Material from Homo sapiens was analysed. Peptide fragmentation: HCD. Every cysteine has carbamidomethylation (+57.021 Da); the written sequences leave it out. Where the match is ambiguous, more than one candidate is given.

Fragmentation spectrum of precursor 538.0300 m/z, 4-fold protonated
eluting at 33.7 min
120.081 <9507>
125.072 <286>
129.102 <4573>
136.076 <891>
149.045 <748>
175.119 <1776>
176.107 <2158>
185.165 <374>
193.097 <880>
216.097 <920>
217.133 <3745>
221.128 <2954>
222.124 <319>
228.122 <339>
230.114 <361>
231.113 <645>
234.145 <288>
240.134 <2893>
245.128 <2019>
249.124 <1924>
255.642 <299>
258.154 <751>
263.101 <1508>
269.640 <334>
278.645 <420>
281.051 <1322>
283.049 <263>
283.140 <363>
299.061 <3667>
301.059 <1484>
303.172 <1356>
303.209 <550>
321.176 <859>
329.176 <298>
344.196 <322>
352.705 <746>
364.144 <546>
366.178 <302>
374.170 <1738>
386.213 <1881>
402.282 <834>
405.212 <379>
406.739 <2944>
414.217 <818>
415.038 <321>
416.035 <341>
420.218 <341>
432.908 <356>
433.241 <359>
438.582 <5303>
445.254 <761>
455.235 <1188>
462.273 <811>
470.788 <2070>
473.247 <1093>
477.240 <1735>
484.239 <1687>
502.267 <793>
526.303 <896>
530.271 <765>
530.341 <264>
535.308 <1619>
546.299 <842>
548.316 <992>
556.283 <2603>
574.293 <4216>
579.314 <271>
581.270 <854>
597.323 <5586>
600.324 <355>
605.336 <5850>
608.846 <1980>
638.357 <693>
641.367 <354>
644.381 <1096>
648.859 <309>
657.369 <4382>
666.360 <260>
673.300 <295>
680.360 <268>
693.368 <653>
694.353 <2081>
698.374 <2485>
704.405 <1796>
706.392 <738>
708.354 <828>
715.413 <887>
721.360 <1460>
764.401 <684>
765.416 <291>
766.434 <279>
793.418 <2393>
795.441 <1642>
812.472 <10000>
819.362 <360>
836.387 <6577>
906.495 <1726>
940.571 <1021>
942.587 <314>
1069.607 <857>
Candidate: RTQSTFDPFEKPANQVKR
Match probability: 0.90
PTMs: none
Error: -7.8 ppm
Protein match: Cyclin-dependent kinase 14 (CDK14, O94921)
Protein positions: 75-92
Fragment assignments: 120.081 [imm F] | 175.119 [y1] | 216.097 [internal-QS] | 217.133 [internal-PF-CO] | 221.128 [internal-TF-CO] | 228.122 [b4-H2O²⁺] | 230.114 [internal-TQ] | 231.113 [internal-TF-H2O] | 245.128 [internal-PF] | 249.124 [internal-TF] | 258.154 [b2] | 263.101 [internal-FD] | 278.645 [b5-H2O²⁺] | 283.140 [internal-PAN] | 303.209 [y2] | 374.170 [internal-PFE] | 386.213 [b3] | 402.282 [y3] | 405.212 [internal-FEK] | 406.739 [y7²⁺] | 438.582 [y11³⁺] | 445.254 [a4] | 455.235 [b4-H2O] | 462.273 [y8-NH3²⁺] | 470.788 [y8²⁺] | 473.247 [b4] | 502.267 [internal-PFEK] | 526.303 [y9-H2O²⁺] | 530.341 [y4] | 535.308 [y9²⁺] | 546.299 [a5] | 556.283 [b5-H2O] | 574.293 [b5] | 600.324 [y10-NH3²⁺] | 608.846 [y10²⁺] | 638.357 [internal-PANQVK] | 644.381 [y5] | 648.859 [y11-NH3²⁺] | 657.369 [y11²⁺] | 693.368 [a6] | 715.413 [y6] | 721.360 [b6] | 795.441 [y7-NH3] | 812.472 [y7] | 819.362 [b7-NH3] | 836.387 [b7] | 940.571 [y8] | 1069.607 [y9]